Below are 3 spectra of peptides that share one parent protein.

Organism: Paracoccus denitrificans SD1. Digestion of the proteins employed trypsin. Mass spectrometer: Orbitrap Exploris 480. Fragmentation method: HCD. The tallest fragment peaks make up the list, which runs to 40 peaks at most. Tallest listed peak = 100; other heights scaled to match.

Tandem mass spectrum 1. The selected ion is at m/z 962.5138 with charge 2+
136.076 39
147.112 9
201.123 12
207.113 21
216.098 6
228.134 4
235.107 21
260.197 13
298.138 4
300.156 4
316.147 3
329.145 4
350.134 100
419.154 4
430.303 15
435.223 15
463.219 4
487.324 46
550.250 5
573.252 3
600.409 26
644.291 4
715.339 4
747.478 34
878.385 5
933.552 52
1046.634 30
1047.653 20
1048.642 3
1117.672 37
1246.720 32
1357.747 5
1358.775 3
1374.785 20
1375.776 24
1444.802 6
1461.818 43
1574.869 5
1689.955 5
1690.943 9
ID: YADLSQEALWFIGGILK (secure, 99%)
Fragment assignments: 147.112 is y1, 260.197 is y2, 430.303 is y4, 487.324 is y5, 600.409 is y6, 747.478 is y7, 933.552 is y8, 1046.634 is y9, 1117.672 is y10, 1246.720 is y11, 1374.785 is y12, 1461.818 is y13, 235.107 is b2, 350.134 is b3, 463.219 is b4, 550.250 is b5, 878.385 is b8, 1357.747 is y12-NH3, 1444.802 is y13-NH3, 207.113 is a2, 435.223 is a4, 201.123 is internal LS, 216.098 is internal SQ, 228.134 is internal IGG, 300.156 is internal ADL, 329.145 is internal QEA, 136.076 is imm Y, 1375.776 is y12 iso1

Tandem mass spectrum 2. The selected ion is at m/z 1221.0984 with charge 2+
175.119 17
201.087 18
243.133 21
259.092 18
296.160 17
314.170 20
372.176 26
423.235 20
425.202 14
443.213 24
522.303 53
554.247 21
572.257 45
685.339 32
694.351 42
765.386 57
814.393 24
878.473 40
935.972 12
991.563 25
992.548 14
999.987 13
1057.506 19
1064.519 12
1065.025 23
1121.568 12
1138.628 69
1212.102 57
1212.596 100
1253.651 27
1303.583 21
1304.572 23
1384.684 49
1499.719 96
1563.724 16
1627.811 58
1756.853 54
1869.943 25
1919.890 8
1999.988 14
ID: EALEELEKDMDFLLAGDVFTR (secure, 99%)
Fragment assignments: 175.119 is y1, 423.235 is y3, 522.303 is y4, 694.351 is y6, 765.386 is y7, 878.473 is y8, 991.563 is y9, 1138.628 is y10, 1253.651 is y11, 1384.684 is y12, 1499.719 is y13, 1627.811 is y14, 1756.853 is y15, 1869.943 is y16, 999.987 is y17++, 1064.519 is y18++, 201.087 is b2, 314.170 is b3, 443.213 is b4, 572.257 is b5, 685.339 is b6, 1057.506 is b9, 1303.583 is b11, 1563.724 is b13, 1919.890 is b17, 296.160 is b3-H2O, 425.202 is b4-H2O, 554.247 is b5-H2O, 1212.102 is prec-H2O++, 1212.596 is prec-NH3++, 243.133 is internal LE, 259.092 is internal EE, 372.176 is internal LEE, 1065.025 is y18++ iso1

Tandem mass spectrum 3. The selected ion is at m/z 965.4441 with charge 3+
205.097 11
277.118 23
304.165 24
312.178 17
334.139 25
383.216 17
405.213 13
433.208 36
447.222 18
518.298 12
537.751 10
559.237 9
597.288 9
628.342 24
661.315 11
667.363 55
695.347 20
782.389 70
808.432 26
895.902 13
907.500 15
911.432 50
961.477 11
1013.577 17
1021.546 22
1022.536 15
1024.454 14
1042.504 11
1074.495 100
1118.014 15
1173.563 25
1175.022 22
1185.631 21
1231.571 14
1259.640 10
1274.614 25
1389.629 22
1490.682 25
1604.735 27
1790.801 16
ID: VGFEIDSVDAAWNTDTVYEDGNLAHR (secure, 99%)
Fragment assignments: 312.178 is y2, 383.216 is y3, 667.363 is y6, 782.389 is y7, 911.432 is y8, 1074.495 is y9, 537.751 is y9++, 1173.563 is y10, 1274.614 is y11, 1389.629 is y12, 1490.682 is y13, 1604.735 is y14, 1790.801 is y15, 895.902 is y15++, 1024.454 is y18++, 1175.022 is y21++, 1231.571 is y22++, 304.165 is b3, 433.208 is b4, 661.315 is b6, 405.213 is a4, 205.097 is internal GF, 277.118 is internal FE, 334.139 is internal GFE, 447.222 is internal GFEI
Probably co-isolated: LHASAGSALVNPSYYELYADDAYTVGNSGLKPEINR (4+), giving 628.342 is y5, 695.347 is b8, 808.432 is b9, 907.500 is b10, 1013.577 is y9, 1021.546 is b11

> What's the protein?
Glutamine synthetase (Pden_4462, A1BAI2).

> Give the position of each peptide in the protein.
VGFEIDSVDAAWNTDTVYEDGNLAHR (148-173), YADLSQEALWFIGGILK (287-303), EALEELEKDMDFLLAGDVFTR (416-436).

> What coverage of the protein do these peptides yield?
The protein has 468 residues and they cover 64 of them (14%).